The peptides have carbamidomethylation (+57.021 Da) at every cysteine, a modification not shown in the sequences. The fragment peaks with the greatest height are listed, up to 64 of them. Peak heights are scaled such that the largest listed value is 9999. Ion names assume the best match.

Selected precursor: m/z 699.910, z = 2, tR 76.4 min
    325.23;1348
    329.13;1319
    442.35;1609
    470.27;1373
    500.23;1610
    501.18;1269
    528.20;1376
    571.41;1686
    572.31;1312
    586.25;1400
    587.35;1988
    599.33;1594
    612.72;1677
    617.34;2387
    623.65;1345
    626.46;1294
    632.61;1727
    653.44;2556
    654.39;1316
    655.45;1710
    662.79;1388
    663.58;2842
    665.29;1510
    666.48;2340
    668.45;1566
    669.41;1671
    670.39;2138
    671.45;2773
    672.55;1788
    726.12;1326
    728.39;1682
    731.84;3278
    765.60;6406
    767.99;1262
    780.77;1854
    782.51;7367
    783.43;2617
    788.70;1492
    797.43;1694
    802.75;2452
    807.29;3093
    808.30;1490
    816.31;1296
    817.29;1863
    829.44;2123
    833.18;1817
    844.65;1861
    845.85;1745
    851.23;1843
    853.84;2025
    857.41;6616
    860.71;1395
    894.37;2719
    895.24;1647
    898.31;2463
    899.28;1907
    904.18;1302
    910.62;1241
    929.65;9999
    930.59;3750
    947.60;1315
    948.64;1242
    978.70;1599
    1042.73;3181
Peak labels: 586.25 -> y5, 782.51 -> y7 +VP, 929.65 -> y8 +F, 1042.73 -> y9 +L, 470.27 -> b5, 617.34 -> b6 +F, 599.33 -> b6-H2O, 329.13 -> a4, 442.35 -> a5, 783.43 -> y7+i, 930.59 -> y8+i
Sequences that fit:
1. [Formyl]-ASGLLFVPNILAR [very low]
2. AS[Formyl]GLLFVPNILAR [very low]
Measured neutral mass: 1397.805 Da

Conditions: The study's record names Mus musculus and Rattus norvegicus. Multi-epitope affinity purifications with many antibodies against synaptic proteins, using solubilized mouse brain membranes, were analysed by label-free MS to map trans-synaptic protein networks; IgG and target-knockout APs serve as negative controls. Knockdown of the tetraspanin T178B in cultured neurons tested its role in the Neurexin-T178-PTPR core module. Conditions of this sample: material: brain membrane fraction; treatment: affinity purification with anti-NRX1-3; method: Orbitrap Elite, CID top10. enzyme=trypsin. The peptide ions were fragmented by CID. Fragments were measured at unit resolution, so match them within 0.5 m/z.